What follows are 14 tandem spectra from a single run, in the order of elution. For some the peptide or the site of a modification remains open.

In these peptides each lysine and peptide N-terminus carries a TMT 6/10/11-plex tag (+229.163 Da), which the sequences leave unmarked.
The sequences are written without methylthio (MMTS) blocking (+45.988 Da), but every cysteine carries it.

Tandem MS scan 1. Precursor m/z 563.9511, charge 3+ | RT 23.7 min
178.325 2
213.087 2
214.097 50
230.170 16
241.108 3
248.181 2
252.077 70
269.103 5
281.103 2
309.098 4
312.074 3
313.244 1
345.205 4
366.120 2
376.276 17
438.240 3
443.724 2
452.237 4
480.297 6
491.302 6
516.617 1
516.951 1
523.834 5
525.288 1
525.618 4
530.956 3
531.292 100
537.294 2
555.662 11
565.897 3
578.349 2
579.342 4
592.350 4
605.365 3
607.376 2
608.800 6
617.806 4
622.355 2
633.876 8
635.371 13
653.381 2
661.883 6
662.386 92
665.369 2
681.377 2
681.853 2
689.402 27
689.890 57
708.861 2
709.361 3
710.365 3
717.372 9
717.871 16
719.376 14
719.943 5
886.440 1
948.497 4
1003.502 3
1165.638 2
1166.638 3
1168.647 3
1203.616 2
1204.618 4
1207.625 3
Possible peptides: unknown

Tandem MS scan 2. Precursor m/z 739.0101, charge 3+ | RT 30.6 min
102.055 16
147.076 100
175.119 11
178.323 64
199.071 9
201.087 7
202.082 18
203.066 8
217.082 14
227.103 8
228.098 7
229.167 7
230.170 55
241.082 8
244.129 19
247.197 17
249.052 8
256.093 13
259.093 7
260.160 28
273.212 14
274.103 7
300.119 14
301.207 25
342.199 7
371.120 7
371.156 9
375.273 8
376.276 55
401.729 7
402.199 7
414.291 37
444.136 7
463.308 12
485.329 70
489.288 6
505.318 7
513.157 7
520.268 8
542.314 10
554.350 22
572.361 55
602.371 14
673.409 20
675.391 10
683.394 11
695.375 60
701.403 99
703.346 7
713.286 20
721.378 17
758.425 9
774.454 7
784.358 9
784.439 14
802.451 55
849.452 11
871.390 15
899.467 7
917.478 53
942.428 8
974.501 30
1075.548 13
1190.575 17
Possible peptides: no peptide assigned

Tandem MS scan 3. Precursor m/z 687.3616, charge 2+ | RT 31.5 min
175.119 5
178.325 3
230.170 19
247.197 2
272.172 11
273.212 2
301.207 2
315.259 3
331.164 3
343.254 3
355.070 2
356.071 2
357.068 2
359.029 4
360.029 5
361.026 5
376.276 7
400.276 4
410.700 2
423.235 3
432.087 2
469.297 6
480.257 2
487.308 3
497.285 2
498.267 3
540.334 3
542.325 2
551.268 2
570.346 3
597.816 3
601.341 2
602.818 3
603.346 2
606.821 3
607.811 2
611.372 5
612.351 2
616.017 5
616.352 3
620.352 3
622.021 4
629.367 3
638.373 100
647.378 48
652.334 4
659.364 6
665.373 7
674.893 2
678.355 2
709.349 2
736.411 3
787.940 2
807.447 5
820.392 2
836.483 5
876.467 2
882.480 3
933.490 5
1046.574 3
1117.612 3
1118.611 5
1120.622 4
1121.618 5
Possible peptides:
* LGS[+79.9663]AAPAGPPAR [secure, 99%]
Assignments: 175.119 -> y1, 497.285 -> y5, 665.373 -> y7, 736.411 -> y8, 807.447 -> y9, 343.254 -> b1, 400.276 -> b2, 709.349 -> b5, 423.235 -> y4-17, 480.257 -> y5-17, 876.467 -> y10-98, 933.490 -> y11-98, 469.297 -> b3-98, 540.334 -> b4-98, 611.372 -> b5-98, 836.483 -> b8-98, 315.259 -> a1, 638.373 -> precursor-98^2, 678.355 -> precursor-18^2, 230.170 -> tag ion

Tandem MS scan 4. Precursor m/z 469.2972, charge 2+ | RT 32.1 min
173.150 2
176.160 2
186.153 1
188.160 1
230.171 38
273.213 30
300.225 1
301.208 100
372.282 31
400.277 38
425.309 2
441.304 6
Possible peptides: no confident match

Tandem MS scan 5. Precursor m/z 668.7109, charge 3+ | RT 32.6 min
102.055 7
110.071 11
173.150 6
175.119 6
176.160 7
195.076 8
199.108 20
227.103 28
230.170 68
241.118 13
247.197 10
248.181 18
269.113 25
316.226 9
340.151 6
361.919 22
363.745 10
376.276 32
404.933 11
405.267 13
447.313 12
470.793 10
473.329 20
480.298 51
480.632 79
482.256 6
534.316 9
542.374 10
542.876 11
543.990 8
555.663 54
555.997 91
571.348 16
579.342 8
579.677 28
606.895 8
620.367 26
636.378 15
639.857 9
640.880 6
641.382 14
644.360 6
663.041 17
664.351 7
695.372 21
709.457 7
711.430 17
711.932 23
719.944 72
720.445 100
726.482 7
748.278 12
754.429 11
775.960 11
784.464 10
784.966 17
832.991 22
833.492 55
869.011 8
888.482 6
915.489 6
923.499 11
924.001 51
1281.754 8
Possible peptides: unidentified

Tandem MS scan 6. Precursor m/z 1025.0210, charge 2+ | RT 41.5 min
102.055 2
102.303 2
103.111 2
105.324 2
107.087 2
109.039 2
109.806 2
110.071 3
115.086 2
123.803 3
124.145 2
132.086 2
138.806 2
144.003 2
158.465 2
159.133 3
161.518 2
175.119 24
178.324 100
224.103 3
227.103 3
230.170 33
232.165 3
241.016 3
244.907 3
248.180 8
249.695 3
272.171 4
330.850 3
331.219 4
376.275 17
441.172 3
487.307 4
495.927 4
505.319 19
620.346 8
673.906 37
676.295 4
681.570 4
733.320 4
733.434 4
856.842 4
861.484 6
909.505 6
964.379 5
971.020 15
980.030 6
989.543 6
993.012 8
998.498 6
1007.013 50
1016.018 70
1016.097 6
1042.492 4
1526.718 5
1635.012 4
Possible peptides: none found

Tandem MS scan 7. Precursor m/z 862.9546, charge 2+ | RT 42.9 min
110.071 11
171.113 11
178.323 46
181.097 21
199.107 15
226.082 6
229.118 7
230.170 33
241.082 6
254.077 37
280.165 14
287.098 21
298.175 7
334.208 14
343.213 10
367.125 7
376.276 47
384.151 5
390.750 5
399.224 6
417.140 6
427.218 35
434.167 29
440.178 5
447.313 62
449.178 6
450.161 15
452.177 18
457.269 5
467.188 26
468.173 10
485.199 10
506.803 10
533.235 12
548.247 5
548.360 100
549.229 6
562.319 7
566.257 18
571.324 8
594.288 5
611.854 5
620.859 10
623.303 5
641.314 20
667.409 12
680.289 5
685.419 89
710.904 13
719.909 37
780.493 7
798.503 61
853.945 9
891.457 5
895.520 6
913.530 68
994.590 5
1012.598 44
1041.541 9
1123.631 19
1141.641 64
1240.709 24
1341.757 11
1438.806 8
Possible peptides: no peptide assigned

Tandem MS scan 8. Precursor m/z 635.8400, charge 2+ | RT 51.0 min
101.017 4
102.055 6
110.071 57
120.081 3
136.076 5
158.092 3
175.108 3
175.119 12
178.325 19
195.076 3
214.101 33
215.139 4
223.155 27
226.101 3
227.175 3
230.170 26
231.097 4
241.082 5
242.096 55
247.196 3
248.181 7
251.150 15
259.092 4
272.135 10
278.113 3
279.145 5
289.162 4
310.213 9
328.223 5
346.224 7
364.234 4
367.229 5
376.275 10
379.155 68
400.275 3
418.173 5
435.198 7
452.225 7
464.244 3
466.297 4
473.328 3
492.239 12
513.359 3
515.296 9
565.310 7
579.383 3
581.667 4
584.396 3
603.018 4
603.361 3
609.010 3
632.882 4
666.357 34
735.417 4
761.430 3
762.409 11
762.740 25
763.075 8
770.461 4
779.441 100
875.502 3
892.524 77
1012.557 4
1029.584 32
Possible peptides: none found

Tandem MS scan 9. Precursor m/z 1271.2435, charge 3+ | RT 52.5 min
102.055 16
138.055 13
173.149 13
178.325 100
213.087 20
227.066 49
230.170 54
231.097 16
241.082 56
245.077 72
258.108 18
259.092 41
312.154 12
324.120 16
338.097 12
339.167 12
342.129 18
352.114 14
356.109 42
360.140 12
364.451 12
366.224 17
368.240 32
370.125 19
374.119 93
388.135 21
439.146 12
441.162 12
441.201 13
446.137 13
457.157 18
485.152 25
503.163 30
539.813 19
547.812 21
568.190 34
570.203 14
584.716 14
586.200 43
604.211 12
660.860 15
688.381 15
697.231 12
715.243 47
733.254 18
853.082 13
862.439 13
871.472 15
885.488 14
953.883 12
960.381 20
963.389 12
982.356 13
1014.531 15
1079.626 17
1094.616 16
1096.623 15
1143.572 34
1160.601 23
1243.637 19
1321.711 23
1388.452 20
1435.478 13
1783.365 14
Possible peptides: no confident match

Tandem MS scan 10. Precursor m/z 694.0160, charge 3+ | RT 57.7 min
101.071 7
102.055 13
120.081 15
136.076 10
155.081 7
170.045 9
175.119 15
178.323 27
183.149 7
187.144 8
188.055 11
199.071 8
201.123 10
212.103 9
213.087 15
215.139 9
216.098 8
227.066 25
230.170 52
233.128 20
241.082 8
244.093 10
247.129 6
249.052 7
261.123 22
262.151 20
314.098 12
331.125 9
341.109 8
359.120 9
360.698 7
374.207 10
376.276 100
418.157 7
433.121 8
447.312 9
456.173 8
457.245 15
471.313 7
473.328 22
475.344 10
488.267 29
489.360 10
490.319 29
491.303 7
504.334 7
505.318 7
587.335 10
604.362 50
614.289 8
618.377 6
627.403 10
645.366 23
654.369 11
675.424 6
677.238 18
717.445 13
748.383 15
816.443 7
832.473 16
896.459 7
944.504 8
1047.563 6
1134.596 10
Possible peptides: unknown

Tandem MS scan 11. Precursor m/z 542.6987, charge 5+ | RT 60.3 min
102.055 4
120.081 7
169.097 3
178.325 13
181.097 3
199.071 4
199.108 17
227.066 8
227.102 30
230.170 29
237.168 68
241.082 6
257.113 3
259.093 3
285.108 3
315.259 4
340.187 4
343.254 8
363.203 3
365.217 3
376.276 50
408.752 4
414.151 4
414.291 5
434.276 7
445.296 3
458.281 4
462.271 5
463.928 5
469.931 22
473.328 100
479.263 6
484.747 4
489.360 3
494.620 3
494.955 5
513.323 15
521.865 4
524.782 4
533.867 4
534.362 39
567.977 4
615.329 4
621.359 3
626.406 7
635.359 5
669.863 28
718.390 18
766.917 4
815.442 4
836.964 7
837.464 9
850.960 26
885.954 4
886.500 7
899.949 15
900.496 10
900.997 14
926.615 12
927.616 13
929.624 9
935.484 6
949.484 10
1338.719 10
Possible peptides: no reliable match

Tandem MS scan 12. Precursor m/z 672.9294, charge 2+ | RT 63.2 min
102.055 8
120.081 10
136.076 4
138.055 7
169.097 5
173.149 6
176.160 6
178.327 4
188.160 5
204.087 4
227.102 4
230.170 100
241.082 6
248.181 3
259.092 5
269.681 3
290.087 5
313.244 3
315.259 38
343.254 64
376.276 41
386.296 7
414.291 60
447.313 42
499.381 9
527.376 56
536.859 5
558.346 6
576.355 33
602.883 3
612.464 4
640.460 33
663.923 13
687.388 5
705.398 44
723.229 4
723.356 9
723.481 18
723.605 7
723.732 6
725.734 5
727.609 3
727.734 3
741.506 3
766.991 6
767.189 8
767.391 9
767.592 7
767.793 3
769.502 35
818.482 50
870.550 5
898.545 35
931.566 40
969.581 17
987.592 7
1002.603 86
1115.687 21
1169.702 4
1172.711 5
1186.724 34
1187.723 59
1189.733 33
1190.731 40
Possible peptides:
* IALLEEAK [favoured, 65%]
* LALLEEAK [outside chance, 30%]
These differ only by I and L, which have the same mass.
Assignments (first sequence): 376.276 -> y1, 447.313 -> y2, 576.355 -> y3, 705.398 -> y4, 818.482 -> y5, 931.566 -> y6, 1002.603 -> y7, 343.254 -> b1, 414.291 -> b2, 527.376 -> b3, 640.460 -> b4, 769.502 -> b5, 898.545 -> b6, 969.581 -> b7, 558.346 -> y3-18, 687.388 -> y4-18, 315.259 -> a1, 386.296 -> a2, 499.381 -> a3, 612.464 -> a4, 741.506 -> a5, 870.550 -> a6, 663.923 -> precursor-18^2, 241.082 -> internal EE-18, 259.092 -> internal EE, 102.055 -> imm E, 230.170 -> tag ion

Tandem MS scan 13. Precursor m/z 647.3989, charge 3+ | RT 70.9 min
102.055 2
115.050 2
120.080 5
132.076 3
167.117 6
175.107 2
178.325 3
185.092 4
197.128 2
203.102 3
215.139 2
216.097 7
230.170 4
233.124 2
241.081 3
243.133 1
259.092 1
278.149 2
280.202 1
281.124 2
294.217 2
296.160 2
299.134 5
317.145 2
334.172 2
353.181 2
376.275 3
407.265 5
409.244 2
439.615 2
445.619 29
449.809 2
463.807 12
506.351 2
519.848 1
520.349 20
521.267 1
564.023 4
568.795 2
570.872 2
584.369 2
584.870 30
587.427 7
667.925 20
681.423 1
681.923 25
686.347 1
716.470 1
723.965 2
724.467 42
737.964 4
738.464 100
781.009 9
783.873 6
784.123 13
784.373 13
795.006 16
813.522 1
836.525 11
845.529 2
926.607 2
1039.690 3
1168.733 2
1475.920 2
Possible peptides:
* RASRLLLTSEAHK [favoured, 80%]
Assignments: 376.275 -> y1, 584.369 -> y3, 813.522 -> b5, 407.265 -> b5^2, 926.607 -> b6, 463.807 -> b6^2, 1039.690 -> b7, 520.349 -> b7^2, 570.872 -> b8^2, 102.055 -> imm E, 230.170 -> tag ion

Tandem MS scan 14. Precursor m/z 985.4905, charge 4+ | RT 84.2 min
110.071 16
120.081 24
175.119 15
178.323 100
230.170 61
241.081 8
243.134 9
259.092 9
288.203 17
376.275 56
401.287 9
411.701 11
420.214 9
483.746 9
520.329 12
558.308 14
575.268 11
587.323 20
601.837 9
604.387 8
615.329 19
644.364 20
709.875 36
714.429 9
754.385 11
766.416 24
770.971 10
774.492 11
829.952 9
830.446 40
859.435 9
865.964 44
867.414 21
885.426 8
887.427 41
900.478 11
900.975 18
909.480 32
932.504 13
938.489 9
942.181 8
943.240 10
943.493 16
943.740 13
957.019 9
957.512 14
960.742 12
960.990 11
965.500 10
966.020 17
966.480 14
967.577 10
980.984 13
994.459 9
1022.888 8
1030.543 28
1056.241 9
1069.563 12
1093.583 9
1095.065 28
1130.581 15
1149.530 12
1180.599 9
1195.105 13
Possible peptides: no confident match

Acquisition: The material is from Mus musculus. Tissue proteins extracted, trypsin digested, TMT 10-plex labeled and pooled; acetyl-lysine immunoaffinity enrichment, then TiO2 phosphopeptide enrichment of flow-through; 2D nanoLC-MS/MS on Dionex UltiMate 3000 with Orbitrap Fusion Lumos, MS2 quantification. Experimental condition: strain: C57BL/6J; material: quadriceps muscle; extract: TiO2 phosphopeptide enrichment (acetyl-lysine flow-through); sex: male; mixed groups: young, aged, aged + Corylin, pooled reference. Enzyme: trypsin. Which instrument? Orbitrap Fusion Lumos.